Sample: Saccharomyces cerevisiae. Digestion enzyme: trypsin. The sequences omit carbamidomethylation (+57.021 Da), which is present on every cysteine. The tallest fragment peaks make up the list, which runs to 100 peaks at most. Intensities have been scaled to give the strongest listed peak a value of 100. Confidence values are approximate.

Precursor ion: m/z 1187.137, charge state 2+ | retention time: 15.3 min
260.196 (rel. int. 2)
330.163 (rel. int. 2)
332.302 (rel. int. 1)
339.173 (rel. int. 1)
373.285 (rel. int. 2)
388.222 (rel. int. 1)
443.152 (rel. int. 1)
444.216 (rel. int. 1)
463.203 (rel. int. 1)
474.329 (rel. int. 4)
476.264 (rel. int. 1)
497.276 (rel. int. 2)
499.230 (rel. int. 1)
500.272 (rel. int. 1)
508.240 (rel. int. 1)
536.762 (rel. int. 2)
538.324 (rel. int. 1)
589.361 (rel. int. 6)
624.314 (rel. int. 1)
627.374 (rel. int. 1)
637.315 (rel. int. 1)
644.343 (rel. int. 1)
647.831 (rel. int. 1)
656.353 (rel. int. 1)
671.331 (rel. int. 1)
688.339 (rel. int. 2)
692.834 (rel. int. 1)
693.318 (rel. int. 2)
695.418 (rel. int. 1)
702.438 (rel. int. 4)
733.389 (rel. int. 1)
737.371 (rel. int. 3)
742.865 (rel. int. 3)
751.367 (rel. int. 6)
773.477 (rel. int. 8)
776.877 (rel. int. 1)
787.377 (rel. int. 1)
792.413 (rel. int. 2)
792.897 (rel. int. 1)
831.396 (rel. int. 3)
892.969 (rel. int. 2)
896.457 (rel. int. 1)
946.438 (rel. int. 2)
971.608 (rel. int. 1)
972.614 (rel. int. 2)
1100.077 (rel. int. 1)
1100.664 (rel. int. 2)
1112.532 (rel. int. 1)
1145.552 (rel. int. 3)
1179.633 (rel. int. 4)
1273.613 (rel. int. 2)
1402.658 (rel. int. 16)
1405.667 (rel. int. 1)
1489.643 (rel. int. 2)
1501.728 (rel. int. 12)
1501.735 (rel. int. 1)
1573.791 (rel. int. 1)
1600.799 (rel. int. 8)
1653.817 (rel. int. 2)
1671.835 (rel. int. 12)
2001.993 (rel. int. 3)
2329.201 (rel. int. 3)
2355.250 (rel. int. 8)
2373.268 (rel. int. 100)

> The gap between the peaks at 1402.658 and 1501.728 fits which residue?
Gap of 99.070 observed, consistent with residue mass 99.068 for valine (V).

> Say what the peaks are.
  260.196 y2
  373.285 y3
  474.329 y4
  589.361 y5
  702.438 y6
  773.477 y7
  971.608 y9
  1100.664 y10
  831.396 b7
  1145.552 b10
  1273.613 b11
  637.315 b11²⁺
  1402.658 b12
  1501.728 b13
  751.367 b13²⁺
  1600.799 b14
  1671.835 b15
  892.969 b16²⁺
  1100.077 y20-H2O²⁺
  692.834 b12-H2O²⁺
  693.318 b12-NH3²⁺
  742.865 b13-NH3²⁺
  1653.817 b15-H2O
  2373.268 precursor

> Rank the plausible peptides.
RTQSTQENSLQEVVAIDTLLK
Assignment confidence: confident

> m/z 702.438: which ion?
m/z 702.438 corresponds to y6, i.e. the last 6 residues (IDTLLK), charge 1+.

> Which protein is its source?
Protein SRL3 (SRL3, P36167), residues 221 to 241.

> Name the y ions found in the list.
y2, y3, y4, y5, y6, y7, y9 and y10.